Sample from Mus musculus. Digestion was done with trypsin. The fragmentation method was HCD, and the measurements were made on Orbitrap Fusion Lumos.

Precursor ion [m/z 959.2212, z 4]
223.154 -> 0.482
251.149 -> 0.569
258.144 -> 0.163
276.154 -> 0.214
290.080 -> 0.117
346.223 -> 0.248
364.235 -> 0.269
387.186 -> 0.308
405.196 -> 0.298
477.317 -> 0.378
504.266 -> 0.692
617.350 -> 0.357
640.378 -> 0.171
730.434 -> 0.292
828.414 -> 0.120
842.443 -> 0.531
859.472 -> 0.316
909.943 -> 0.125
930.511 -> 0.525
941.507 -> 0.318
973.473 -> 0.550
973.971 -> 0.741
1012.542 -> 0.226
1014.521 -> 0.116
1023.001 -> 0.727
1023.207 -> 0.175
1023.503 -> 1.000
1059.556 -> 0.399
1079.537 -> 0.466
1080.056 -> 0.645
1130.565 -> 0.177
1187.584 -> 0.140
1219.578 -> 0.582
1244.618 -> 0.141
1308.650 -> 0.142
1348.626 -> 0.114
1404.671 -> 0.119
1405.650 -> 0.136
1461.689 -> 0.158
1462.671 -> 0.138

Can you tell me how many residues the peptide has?
Residues: 34.

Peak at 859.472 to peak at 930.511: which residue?
The difference is 71.039, which corresponds to alanine (A), residue mass 71.037.

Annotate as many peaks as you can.
276.154	y2
405.196	y3
504.266	y4
617.350	y5
730.434	y6
859.472	y7
930.511	y8
1059.556	y9
1219.578	y10
1404.671	y12
1461.689	y13
251.149	b2
364.235	b3
477.317	b4
640.378	b5
842.443	b7
941.507	b8
1012.542	b9
973.473	b17(2+)
1023.001	b18(2+)
1079.537	b19(2+)
258.144	y2-18
387.186	y3-18
346.223	b3-18
223.154	a2
290.080	internal-C[Carbamidomethyl]E
973.971	b17(2+) 13C
1023.503	b18(2+) 13C

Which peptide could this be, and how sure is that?
HILIYSDVAQEDGGRYQVITNGGQC[Carbamidomethyl]EAELIVEEK
Estimated confidence: 0.99

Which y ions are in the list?
y2, y3, y4, y5, y6, y7, y8, y9, y10, y12 and y13.